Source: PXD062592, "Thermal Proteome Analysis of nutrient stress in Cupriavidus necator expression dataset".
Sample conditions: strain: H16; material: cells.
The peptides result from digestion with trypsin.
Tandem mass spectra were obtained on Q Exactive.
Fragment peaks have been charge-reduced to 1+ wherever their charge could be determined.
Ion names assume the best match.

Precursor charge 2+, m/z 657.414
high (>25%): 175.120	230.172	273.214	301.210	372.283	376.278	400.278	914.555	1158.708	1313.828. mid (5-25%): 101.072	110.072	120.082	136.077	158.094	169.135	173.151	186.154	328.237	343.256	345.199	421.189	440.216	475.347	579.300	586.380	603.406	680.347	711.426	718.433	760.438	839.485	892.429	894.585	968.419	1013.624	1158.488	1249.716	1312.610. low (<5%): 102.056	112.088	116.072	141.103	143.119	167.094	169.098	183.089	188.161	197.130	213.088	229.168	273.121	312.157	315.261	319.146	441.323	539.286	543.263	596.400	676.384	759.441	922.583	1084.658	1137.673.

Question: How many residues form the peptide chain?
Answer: Its length is 8 residues.

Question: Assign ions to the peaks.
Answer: 101.072 = imm Q, 169.135 = int(VP-CO), 197.130 = int(VP), 230.172 = whole tag, 273.214 = a1, 301.210 = b1, 312.157 = int(PVD), 372.283 = a2, 376.278 = y1, 400.278 = b2, 440.216 = int(PVDQ), 475.347 = y2, 539.286 = int(PVDQV), 586.380 = y3-NH3, 596.400 = b4, 603.406 = y3, 711.426 = b5, 718.433 = y4, 839.485 = b6, 914.555 = y6, 1013.624 = y7, 1313.828 = precursor

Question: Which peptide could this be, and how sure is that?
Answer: [+229.1629]-AVPVDQVK[+229.1629]
Assignment confidence: 99%

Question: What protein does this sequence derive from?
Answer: 4-hydroxy-tetrahydrodipicolinate reductase (CNECB9_2870004, A0A1K0IGY5), residues 183 to 190; the same sequence is also encoded elsewhere (other genes: 1).